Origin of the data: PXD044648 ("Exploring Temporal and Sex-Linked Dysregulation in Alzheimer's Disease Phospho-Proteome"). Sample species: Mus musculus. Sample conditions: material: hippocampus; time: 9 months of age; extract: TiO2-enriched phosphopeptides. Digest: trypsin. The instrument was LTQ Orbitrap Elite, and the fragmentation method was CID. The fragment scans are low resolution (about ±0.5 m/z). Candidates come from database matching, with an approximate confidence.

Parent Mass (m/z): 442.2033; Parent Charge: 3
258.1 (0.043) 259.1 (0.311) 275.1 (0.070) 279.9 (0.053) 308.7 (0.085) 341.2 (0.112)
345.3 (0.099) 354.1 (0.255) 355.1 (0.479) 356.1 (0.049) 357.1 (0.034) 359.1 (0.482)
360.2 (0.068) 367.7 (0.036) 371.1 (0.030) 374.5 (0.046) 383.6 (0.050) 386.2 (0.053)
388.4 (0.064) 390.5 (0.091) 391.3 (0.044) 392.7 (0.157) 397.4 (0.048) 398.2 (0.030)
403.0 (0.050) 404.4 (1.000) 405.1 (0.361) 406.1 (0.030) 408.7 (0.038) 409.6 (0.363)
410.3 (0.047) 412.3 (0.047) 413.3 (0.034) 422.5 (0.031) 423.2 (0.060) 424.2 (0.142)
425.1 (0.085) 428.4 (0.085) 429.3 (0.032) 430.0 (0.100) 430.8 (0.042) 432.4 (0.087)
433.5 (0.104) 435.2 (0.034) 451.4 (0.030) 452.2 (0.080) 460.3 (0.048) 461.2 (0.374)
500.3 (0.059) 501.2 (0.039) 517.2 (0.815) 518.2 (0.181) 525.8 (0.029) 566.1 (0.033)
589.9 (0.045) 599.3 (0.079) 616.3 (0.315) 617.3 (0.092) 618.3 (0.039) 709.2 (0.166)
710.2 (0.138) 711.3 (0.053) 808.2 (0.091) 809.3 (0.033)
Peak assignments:
404.4 → b7^2 or y3
517.2 → y4
355.1 → b6^2
461.2 → b8^2
409.6 → precursor-98^3
616.3 → y5
259.1 → y4^2
354.1 → b4-98
518.2 → y4 13C
709.2 → b6
617.3 → y5 13C
808.2 → b7
428.4 → y7-18^2
308.7 → y5^2
452.2 → b4 or b8-18^2
275.1 → y2
258.1 → y2-17
809.3 → b7 13C
Putative IDs:
1) GNS[Phospho]LPC[Carbamidomethyl]VLEQK: 99%
Modified residues: phosphorylation on S3 and carbamidomethylation on C6 | Explained intensity: 58% | From protein: Dematin (Dmtn, Q9WV69) | Position in protein: 331-341 | Order not shown by the fragments: G1-C6, Q10-K11